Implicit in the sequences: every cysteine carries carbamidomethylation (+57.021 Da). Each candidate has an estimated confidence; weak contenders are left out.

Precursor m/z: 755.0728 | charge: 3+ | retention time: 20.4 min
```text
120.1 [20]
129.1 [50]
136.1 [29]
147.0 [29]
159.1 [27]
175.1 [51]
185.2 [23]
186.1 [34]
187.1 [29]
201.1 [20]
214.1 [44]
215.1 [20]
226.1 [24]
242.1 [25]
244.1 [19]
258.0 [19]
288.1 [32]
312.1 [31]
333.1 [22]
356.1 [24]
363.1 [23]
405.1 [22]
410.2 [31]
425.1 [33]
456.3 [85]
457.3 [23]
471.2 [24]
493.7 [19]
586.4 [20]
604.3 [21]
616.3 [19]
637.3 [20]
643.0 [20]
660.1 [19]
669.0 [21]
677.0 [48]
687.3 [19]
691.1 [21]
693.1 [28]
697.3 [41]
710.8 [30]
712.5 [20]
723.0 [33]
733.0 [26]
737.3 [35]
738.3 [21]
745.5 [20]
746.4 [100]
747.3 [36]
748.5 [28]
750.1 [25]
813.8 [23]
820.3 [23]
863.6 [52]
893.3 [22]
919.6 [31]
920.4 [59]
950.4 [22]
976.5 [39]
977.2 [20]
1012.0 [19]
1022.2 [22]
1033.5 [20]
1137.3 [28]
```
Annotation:
147.0  a2
175.1  y1
288.1  y2
312.1  b3
425.1  b4
456.3  y4
457.3  y4 13C
637.3  b6
697.3  y19+++ or b20+++
813.8  y15++
863.6  y16++
920.4  y17++
976.5  y18++
Suggested sequence: SSHLIVMAATNRPNSIDPALR - 99%
Cleavages seen: 7 of 20 | Measured neutral mass: 2262.197 Da

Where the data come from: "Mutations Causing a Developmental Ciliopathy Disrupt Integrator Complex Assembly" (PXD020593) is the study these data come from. Organisms in this study: Drosophila melanogaster and Homo sapiens. Experimental condition: strain: S2. Proteolytic enzyme: trypsin. The instrument was Orbitrap Fusion. MS2 resolution: low (0.5 m/z tolerance).